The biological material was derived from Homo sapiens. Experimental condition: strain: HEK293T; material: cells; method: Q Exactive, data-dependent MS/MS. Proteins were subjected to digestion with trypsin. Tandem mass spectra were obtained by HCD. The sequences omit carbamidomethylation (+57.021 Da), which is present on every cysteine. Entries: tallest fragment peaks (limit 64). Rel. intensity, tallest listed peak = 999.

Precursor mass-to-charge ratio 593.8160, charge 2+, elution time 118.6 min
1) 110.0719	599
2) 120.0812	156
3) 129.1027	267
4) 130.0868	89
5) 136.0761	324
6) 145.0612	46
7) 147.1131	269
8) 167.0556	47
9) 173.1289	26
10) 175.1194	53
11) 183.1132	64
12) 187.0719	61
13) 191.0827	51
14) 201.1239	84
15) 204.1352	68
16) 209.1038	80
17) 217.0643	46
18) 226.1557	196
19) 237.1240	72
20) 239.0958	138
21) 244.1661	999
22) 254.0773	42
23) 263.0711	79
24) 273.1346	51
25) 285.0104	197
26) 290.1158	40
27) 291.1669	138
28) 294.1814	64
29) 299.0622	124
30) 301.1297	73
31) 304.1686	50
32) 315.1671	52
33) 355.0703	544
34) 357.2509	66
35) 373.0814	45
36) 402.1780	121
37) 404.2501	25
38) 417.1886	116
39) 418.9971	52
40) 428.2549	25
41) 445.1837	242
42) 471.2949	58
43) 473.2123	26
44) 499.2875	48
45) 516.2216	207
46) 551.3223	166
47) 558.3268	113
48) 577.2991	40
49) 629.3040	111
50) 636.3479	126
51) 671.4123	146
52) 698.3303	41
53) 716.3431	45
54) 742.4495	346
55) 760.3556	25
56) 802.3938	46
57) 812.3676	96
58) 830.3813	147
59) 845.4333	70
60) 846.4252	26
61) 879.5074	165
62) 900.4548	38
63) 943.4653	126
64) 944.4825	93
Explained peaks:
y2 244.1661
imm(H) 110.0719
y7 742.4495
imm(Y) 136.0761
y1 147.1131
y1-H2O 129.1027
b3 445.1837
b4 516.2216
y2-H2O 226.1557
y8 879.5074
b7 830.3813
y6 671.4123
b8 943.4653
a3 417.1886
y5 558.3268
b5 629.3040
b7-H2O 812.3676
y1-NH3 130.0868
int. LS 201.1239
int. HA 209.1038
int. YH 301.1297
y3 357.2509
int. LS-H2O 183.1132
y4 471.2949
int. LSN 315.1671
int. YH-CO 273.1346
b1 145.0612
b6 716.3431
b6-H2O 698.3303
b2-H2O 290.1158
int. LS-CO 173.1289
int. LSNL 428.2549
Rank 1: [Carbamyl]-TYHALSNLPK
Assignment confidence: high, 99%
Could also be: -
Formula: C53H83N15O16
Calculated monoisotopic mass: 1185.6142 Da
Protein match: 26S proteasome non-ATPase regulatory subunit 11 (PSMD11, O00231)
Residues: 176-185
Species: Homo sapiens